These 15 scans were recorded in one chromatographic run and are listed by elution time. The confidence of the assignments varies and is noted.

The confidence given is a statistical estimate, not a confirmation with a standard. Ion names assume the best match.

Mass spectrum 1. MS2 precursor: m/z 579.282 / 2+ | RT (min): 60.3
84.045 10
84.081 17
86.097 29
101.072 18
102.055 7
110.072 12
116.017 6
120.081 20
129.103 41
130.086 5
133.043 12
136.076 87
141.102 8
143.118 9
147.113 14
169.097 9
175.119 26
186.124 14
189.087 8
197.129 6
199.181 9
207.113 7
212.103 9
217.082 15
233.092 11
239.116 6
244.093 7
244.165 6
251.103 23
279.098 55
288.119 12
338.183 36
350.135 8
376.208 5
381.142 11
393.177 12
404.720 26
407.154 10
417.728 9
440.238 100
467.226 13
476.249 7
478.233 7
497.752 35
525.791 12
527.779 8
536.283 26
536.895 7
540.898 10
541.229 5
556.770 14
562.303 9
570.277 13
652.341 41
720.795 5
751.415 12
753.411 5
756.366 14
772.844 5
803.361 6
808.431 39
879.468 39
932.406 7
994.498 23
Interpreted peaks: 175.119 is y1 +R | 338.183 is y2 +Y | 467.226 is y3 +E | 652.341 is y4 +K(cam) | 751.415 is y5 +V | 376.208 is y5^2+ | 808.431 is y6 +G | 404.720 is y6^2+ | 879.468 is y7 +A | 440.238 is y7^2+ | 994.498 is y8 +D | 497.752 is y8^2+ | 279.098 is b2 +YD | 350.135 is b3 +A | 407.154 is b4 +G | 803.361 is b7-NH3 | 251.103 is a2 | 570.277 is prec-H2O^2+ | 244.093 is int(DAG) | 478.233 is int(K(cam)EY) | 84.045 is immonium E-H2O | 102.055 is immonium E | 136.076 is immonium Y
Sequence: YDAGVK(cam)EYR
Confidence in the match: 75%

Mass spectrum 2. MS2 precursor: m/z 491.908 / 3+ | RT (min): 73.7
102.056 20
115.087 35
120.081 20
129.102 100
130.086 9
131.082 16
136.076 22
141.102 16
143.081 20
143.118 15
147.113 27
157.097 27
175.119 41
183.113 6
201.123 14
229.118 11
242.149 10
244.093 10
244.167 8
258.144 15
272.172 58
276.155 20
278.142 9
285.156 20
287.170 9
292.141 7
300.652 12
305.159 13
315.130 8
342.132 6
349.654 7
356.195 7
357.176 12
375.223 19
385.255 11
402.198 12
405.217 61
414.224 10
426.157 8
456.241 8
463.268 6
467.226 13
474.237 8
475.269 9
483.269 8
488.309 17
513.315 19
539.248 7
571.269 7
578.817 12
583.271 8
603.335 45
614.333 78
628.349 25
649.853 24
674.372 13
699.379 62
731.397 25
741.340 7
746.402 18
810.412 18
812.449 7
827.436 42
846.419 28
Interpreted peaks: 147.113 is y1 +K | 276.155 is y2 +E | 375.223 is y3 +V | 488.309 is y4 +L | 603.335 is y5 +D | 674.372 is y6 +A | 731.397 is y7 +G | 846.419 is y8 +D | 287.170 is b2 +(cam)-TK | 402.198 is b3 +D | 129.102 is y1-H2O | 130.086 is y1-NH3 | 258.144 is y2-H2O | 131.082 is a1 | 244.093 is int(DGA) | 342.132 is int(DPE) | 357.176 is int(GADL) | 102.056 is immonium E
Sequence: (cam)-TKDPEDGADLVEK
Confidence in the match: 40%
Alternative assignments: TK(cam)DPEDGADLVEK, 35%

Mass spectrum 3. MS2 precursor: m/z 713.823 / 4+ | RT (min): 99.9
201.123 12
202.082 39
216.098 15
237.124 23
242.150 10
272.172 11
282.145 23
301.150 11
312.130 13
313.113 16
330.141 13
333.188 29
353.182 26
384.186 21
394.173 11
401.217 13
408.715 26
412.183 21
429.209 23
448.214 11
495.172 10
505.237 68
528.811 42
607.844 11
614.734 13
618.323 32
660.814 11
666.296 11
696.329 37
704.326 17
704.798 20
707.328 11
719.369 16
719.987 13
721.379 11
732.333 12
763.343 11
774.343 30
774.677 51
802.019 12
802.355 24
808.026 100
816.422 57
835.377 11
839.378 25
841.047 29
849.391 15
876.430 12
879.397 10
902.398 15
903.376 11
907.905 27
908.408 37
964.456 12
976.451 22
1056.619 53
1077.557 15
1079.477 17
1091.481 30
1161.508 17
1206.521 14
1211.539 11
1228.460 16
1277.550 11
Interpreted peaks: 333.188 is y3 +SAR | 448.214 is y4 +D | 505.237 is y5 +G | 618.323 is y6 +I | 719.369 is y7 +T | 816.422 is y8 +P | 408.715 is y8^2+ | 976.451 is y9 +C(cam) | 1091.481 is y10 +D | 1277.550 is y12 +AN(deam) | 839.378 is y16^2+ | 907.905 is y17^2+ +H | 964.456 is y18^2+ +I | 1079.477 is y20^2+ +DD | 719.987 is y20^3+ | 774.343 is y21^3+ +Y | 1211.539 is y22^2+ +T | 808.026 is y22^3+ | 841.047 is y23^3+ +V | 216.098 is b3 +GAS | 330.141 is b4 +N | 429.209 is b5 +V | 301.150 is y6-NH3^2+ | 312.130 is b4-H2O | 313.113 is b4-NH3 | 412.183 is b5-NH3 | 401.217 is a5 | 201.123 is int(VT) | 202.082 is int(SN) | 495.172 is int(TYDD) | 774.677 is y21^3+ isotope | 908.408 is y17^2+ isotope
Sequence: GASNVTYDDIHNTGKAN(deam)DC(cam)PTIGDSAR via the M+2 peak
Confidence in the match: 85%
Alternative assignments: GASNVTYDDIHN(deam)TGKANDC(cam)PTIGDSAR via the M+2 peak, 5%

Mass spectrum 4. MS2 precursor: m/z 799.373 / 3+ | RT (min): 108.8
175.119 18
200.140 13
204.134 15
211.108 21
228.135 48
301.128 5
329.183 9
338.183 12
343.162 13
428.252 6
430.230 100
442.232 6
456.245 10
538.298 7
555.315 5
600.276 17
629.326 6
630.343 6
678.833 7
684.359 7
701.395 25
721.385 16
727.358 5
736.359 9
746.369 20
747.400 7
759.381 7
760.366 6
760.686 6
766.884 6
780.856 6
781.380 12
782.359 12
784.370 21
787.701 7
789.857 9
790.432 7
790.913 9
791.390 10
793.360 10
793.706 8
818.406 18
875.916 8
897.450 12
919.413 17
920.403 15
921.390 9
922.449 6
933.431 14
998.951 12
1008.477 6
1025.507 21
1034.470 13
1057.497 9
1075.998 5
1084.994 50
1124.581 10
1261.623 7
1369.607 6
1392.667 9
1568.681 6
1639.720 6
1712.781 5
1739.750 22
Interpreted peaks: 204.134 is y1 +K(cam) | 430.230 is y3 +PE | 630.343 is y5 +SI | 922.449 is y7 +YE | 818.406 is y14^2+ | 875.916 is y15^2+ +D | 933.431 is y16^2+ +D | 998.951 is y17^2+ +M | 1034.470 is y18^2+ +A | 1084.994 is y19^2+ +T | 228.135 is b2 +VQ | 329.183 is b3 +T | 781.380 is y13-NH3^2+ | 1075.998 is y19-H2O^2+ | 211.108 is b2-NH3 | 200.140 is a2 | 793.706 is prec-NH3^3+
Sequence: VQTAMDDGATRQEAYESIPEK(cam)
Confidence in the match: 70%
Alternative assignments: VQTAMDDGATRQEAYESIPE(cam)K, 5%

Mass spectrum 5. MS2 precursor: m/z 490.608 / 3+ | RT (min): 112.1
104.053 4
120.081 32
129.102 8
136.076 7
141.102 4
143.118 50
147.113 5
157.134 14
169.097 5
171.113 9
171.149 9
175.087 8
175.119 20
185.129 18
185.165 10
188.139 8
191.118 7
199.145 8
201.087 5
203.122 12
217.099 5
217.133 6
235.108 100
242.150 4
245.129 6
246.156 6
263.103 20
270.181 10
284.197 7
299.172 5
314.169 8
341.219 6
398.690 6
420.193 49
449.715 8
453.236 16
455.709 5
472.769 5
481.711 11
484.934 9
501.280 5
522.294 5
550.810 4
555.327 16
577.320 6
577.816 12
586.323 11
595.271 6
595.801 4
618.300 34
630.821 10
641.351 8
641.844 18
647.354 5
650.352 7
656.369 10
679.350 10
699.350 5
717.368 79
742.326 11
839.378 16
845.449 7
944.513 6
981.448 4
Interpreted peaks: 147.113 is y1 +K | 845.449 is y7 | 944.513 is y8 +V | 472.769 is y8^2+ | 522.294 is y9^2+ +V | 586.323 is y10^2+ +Q | 650.352 is y11^2+ +Q | 171.113 is b1 +(cam)-I | 299.172 is b2 +Q | 129.102 is y1-H2O | 577.320 is y10-H2O^2+ | 577.816 is y10-NH3^2+ | 641.351 is y11-H2O^2+ | 641.844 is y11-NH3^2+ | 143.118 is a1 | 484.934 is prec-NH3^3+
Sequence: (cam)-IQQVVNELRGEK
Confidence in the match: 85%

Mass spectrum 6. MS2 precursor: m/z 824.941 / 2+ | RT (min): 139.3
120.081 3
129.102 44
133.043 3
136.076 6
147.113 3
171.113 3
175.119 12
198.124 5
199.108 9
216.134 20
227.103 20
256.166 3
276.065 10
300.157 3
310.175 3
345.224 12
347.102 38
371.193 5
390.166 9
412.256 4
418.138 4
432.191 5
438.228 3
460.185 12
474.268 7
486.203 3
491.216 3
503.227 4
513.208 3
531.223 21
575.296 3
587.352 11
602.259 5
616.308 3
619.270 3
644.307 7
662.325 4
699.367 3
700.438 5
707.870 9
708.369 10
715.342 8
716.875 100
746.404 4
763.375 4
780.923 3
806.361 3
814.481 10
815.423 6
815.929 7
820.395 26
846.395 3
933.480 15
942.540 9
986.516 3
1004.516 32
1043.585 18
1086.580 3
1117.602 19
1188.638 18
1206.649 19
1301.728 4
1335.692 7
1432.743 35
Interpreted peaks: 175.119 is y1 +R | 345.224 is y3 +GL | 474.268 is y4 +E | 587.352 is y5 +L | 700.438 is y6 +I | 814.481 is y7 +N | 942.540 is y8 +Q | 1043.585 is y9 +T | 1206.649 is y10 +Y | 1335.692 is y11 +E | 1432.743 is y12 +P | 716.875 is y12^2+ | 780.923 is y13^2+ +K | 216.134 is b2 +SK | 1188.638 is y10-H2O | 707.870 is y12-H2O^2+ | 708.369 is y12-NH3^2+ | 198.124 is b2-H2O | 199.108 is b2-NH3 | 815.929 is prec-NH3^2+ | 171.113 is int(GL) | 227.103 is int(PE) | 300.157 is int(LEG) | 390.166 is int(PEY) | 491.216 is int(PEYT) | 619.270 is int(PEYTQ) | 136.076 is immonium Y
Sequence: SKPEYTQNILEGLR via the M+1 peak
Confidence in the match: 99%

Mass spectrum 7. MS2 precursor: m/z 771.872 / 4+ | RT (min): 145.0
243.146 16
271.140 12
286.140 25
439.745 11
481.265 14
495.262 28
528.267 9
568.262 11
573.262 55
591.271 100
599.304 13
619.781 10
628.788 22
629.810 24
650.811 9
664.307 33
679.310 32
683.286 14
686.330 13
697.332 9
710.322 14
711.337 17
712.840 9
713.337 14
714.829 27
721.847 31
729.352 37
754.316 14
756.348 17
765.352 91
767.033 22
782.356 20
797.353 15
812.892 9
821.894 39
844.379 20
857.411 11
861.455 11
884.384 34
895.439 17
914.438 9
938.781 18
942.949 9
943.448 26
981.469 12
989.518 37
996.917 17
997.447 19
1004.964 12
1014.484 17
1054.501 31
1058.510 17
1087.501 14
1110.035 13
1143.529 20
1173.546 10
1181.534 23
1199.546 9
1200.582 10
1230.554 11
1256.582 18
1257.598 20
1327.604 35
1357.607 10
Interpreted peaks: 573.262 is y5 | 710.322 is y6 +H | 797.353 is y7 +S | 884.384 is y8 +S | 1199.546 is y10 +W(ox)L | 628.788 is y11^2+ +G | 1357.607 is y12 +T | 679.310 is y12^2+ | 714.829 is y13^2+ +A | 765.352 is y14^2+ +T | 821.894 is y15^2+ +I | 857.411 is y16^2+ +A | 914.438 is y17^2+ +N | 942.949 is y18^2+ +G | 938.781 is y28^3+ | 981.469 is y30^3+ +GA | 271.140 is b4 | 1087.501 is b13 | 1200.582 is b14 +L | 1257.598 is b15 +G | 686.330 is b16^2+ +N | 721.847 is b17^2+ +A | 1181.534 is y10-H2O | 591.271 is y10-H2O^2+ | 619.781 is y11-H2O^2+ | 756.348 is y14-H2O^2+ | 812.892 is y15-H2O^2+ | 697.332 is b10-H2O | 712.840 is b17-H2O^2+ | 713.337 is b17-NH3^2+ | 243.146 is a4
Sequence: AAGAGGGTTAKDELGNAITATGW(ox)LSSHPEGDR
Confidence in the match: 75%

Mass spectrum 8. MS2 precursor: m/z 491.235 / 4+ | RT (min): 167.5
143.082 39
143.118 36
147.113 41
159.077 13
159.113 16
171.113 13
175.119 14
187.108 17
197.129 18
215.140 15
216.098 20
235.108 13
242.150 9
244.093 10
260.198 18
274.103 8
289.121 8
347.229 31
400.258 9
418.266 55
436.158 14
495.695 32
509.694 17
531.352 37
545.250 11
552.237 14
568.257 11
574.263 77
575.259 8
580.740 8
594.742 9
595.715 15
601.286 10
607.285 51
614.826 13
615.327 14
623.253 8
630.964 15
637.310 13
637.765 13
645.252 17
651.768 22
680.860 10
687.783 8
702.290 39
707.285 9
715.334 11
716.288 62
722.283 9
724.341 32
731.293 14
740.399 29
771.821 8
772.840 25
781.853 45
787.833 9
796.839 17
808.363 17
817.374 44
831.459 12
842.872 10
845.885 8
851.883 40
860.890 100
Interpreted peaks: no ion series assigned
Sequence: no peptide assigned

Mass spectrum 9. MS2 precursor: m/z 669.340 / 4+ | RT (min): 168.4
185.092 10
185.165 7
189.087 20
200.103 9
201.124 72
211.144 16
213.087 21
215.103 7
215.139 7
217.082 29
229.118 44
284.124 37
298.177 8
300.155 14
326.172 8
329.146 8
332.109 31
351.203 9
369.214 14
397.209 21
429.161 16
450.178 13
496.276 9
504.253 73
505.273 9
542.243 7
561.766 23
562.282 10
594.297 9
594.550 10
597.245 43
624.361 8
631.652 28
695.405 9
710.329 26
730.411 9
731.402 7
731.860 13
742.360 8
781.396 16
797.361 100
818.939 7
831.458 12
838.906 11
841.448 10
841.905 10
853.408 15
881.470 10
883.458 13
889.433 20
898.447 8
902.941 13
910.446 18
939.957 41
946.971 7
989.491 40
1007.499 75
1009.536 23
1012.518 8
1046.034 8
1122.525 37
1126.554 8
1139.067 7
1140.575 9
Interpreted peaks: 624.361 is y5 | 881.470 is y7 +WA | 1012.518 is y8 +M | 1140.575 is y9 +Q | 731.860 is y12^2+ +GQH | 781.396 is y13^2+ +V | 838.906 is y14^2+ +D | 889.433 is y15^2+ +T | 939.957 is y16^2+ +T | 989.491 is y17^2+ +V | 1046.034 is y18^2+ +I | 1139.067 is y20^2+ +DA | 594.297 is y21^4+ +P | 229.118 is b2 +DL | 300.155 is b3 +A | 397.209 is b4 +P | 562.282 is y9-NH3^2+ | 201.124 is a2 | 369.214 is a4 | 284.124 is int(APD) | 496.276 is int(PDAIV) | 594.550 is y21^4+ isotope
Sequence: DLAPDAIVTTDVGQHQMWAAQHLR via the M+1 peak
Confidence in the match: 99%

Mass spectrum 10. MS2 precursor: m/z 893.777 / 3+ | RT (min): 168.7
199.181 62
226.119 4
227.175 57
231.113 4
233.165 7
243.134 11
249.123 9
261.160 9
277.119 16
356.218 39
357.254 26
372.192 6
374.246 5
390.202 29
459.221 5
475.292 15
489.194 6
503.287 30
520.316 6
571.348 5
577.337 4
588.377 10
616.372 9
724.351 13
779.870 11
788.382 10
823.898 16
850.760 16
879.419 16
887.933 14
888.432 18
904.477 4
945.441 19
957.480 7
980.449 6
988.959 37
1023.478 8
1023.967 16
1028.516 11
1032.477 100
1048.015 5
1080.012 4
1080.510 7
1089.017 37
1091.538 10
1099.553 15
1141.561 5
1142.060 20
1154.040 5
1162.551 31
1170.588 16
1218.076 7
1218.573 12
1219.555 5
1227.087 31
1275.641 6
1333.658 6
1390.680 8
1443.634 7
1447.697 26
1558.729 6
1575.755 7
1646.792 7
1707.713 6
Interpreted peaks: 357.254 is y3 +PLK | 520.316 is y4 +Y | 957.480 is y7 +NH(cam)E | 1028.516 is y8 +A | 1099.553 is y9 +A | 1170.588 is y10 +A | 1333.658 is y11 +Y | 1390.680 is y12 +G | 1447.697 is y13 +G | 724.351 is y13^2+ | 1575.755 is y14 +Q | 788.382 is y14^2+ | 1646.792 is y15 +A | 823.898 is y15^2+ | 887.933 is y16^2+ +Q | 945.441 is y17^2+ +D | 988.959 is y18^2+ +S | 1032.477 is y19^2+ +S | 1089.017 is y20^2+ +L | 1162.551 is y21^2+ +F | 227.175 is b2 +LL | 356.218 is b3 +E | 503.287 is b4 +F | 616.372 is b5 +L | 1080.510 is b20^2+ | 1558.729 is y14-NH3 | 779.870 is y14-NH3^2+ | 879.419 is y16-NH3^2+ | 980.449 is y18-NH3^2+ | 1023.478 is y19-H2O^2+ | 1023.967 is y19-NH3^2+ | 1080.012 is y20-H2O^2+ | 1154.040 is y21-NH3^2+ | 1218.076 is y22-H2O^2+ | 199.181 is a2 | 475.292 is a4 | 588.377 is a5 | 233.165 is int(FL-CO) | 243.134 is int(LE) | 249.123 is int(EF-CO) | 261.160 is int(FL) | 277.119 is int(EF) | 372.192 is int(LEF-H2O) | 390.202 is int(LEF) | 888.432 is y16^2+ isotope | 1218.573 is y22-H2O^2+ isotope
Sequence: LLEFLSSDQAQGGYAAANH(cam)EYPLK
Confidence in the match: 60%
Alternative assignments: LLEFLSSDQAQGGYAAANHE(cam)YPLK, 10%

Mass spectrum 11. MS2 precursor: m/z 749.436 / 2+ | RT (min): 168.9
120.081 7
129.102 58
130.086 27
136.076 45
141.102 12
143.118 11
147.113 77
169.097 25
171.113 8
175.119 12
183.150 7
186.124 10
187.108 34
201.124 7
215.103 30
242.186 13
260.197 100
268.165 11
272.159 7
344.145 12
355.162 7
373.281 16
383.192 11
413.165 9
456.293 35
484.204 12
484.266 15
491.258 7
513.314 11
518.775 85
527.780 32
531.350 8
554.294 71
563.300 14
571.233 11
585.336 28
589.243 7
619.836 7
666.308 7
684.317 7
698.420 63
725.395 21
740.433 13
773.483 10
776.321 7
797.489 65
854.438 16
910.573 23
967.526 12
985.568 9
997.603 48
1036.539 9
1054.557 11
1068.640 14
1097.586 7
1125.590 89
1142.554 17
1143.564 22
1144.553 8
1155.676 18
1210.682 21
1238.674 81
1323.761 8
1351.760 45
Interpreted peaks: no ion series assigned
Sequence: unknown

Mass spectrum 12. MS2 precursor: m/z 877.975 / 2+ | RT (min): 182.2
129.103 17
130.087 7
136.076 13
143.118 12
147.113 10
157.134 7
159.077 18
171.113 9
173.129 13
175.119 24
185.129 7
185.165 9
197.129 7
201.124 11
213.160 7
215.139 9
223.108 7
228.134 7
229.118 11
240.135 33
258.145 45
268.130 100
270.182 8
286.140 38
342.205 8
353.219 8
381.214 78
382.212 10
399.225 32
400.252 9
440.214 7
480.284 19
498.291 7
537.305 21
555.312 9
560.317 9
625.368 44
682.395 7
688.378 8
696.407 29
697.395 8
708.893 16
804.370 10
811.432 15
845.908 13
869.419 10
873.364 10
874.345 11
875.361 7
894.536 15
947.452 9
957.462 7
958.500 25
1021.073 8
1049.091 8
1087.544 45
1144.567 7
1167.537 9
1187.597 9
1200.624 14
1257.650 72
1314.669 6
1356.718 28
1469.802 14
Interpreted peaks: 147.113 is y1 +K | 400.252 is y4 +GPV | 625.368 is y6 +PQ | 696.407 is y7 +A | 811.432 is y8 +D | 958.500 is y9 +F | 1087.544 is y10 +E | 1200.624 is y11 +I | 1257.650 is y12 +G | 1356.718 is y13 +V | 1469.802 is y14 +L | 286.140 is b2 +E(cam)V | 399.225 is b3 +L | 498.291 is b4 +V | 555.312 is b5 +G | 129.103 is y1-H2O | 130.087 is y1-NH3 | 268.130 is b2-H2O | 381.214 is b3-H2O | 480.284 is b4-H2O | 537.305 is b5-H2O | 159.077 is a1 | 258.145 is a2 | 143.118 is int(GI-CO) | 171.113 is int(GI) | 185.165 is int(VL-CO) | 197.129 is int(PV) | 213.160 is int(VL) | 270.182 is int(LVG)
Sequence: E(cam)VLVGIEFDAPQGPVK
Confidence in the match: 50%
Alternative assignments: (cam)-EVLVGIEFDAPQGPVK, 5%

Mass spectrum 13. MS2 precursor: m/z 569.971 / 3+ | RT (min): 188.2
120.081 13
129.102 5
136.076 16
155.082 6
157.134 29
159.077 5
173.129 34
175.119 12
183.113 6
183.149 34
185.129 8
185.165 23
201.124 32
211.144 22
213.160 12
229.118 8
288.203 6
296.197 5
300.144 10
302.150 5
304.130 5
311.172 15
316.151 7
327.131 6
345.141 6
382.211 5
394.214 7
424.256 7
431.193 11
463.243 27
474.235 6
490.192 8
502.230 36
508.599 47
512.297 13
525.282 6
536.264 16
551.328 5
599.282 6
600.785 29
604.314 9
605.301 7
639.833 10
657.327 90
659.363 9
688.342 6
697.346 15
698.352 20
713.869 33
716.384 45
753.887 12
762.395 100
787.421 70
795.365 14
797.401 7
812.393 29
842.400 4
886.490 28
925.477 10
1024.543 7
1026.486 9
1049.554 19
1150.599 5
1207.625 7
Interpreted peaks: 175.119 is y1 +R | 605.301 is y5 | 600.785 is y10^2+ | 657.327 is y11^2+ +L | 713.869 is y12^2+ +L | 762.395 is y13^2+ +P | 508.599 is y13^3+ | 185.129 is b2 +AI | 753.887 is y13-NH3^2+ | 157.134 is a2 | 136.076 is immonium Y
Sequence: AIPLLEYAPITQNSR + a sodium ion in place of a proton (+21.982 Da) (site open)
Confidence in the match: 90%

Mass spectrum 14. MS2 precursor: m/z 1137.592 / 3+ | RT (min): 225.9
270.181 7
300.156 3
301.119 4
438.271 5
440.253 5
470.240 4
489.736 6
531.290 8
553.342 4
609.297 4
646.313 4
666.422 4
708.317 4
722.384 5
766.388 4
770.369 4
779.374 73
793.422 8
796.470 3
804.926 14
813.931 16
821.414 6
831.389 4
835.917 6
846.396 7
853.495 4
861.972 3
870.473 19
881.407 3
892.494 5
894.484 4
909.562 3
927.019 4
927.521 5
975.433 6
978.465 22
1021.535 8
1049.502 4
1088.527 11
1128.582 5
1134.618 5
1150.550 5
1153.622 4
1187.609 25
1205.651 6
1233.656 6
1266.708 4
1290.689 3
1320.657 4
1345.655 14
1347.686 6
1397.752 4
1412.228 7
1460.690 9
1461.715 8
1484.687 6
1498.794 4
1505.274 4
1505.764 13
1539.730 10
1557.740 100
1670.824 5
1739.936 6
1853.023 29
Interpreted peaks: 531.290 is y5 | 646.313 is y6 +D | 846.396 is y8 +AE | 975.433 is y9 +E | 1088.527 is y10 +L | 1345.655 is y13 +GTV | 1460.690 is y14 +N(deam) | 1557.740 is y15 +P | 779.374 is y15^2+ | 1670.824 is y16 +L | 835.917 is y16^2+ | 1233.656 is y23^2+ | 1412.228 is y26^2+ +EDI | 1505.274 is y28^2+ +SV | 270.181 is b3 +VGL | 831.389 is b8 | 1187.609 is b11 +ISR | 1397.752 is b13 +PL | 1498.794 is b14 +T | 813.931 is b15^2+ +Q | 1739.936 is b16 +L | 870.473 is b16^2+ | 1853.023 is b17 +L | 927.019 is b17^2+ | 1539.730 is y15-H2O | 770.369 is y15-H2O^2+ | 470.240 is b5-H2O | 804.926 is b15-H2O^2+ | 440.253 is int(PLTQ) | 666.422 is int(PLTQLL) | 927.521 is b17^2+ isotope | 1505.764 is y28^2+ isotope
Sequence: VGLMSVEDISRPLTQLLPN(deam)GTVLEAEDTSPAR via the M+1 peak
Confidence in the match: 90%

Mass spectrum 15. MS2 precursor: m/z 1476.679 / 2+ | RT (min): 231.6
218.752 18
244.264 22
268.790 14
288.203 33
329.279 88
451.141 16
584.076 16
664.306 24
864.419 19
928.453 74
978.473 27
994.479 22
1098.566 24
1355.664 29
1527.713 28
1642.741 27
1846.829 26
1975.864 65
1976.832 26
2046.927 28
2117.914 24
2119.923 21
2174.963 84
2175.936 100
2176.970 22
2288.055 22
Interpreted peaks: 288.203 is y2 +LR | 928.453 is y7 | 1098.566 is y9 +AV | 1355.664 is y12 +AGE | 1527.713 is y14 +GD | 1642.741 is y15 +D | 1846.829 is y17 +GF | 1975.864 is y18 +E | 2046.927 is y19 +A | 2117.914 is y20 +A | 2174.963 is y21 +G | 2288.055 is y22 +L | 664.306 is b6
Sequence: GYSAWVLGAAEGFDGDAGEAVTFNYDLR via the M+1 peak
Confidence in the match: 90%

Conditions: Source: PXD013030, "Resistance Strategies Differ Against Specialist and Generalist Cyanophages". Proteins extracted in 2% SDC with sonication, reduced, alkylated and digested twice with trypsin, desalted on C18 tips; label-free reverse-phase nanoLC (180 min gradient) on a Q Exactive Plus, positive mode, top-10 HCD. Conditions of this sample: organism: Synechococcus; treatment: cyanophage infection. The protein sample was treated with trypsin for digestion. MS/MS fragmentation: HCD.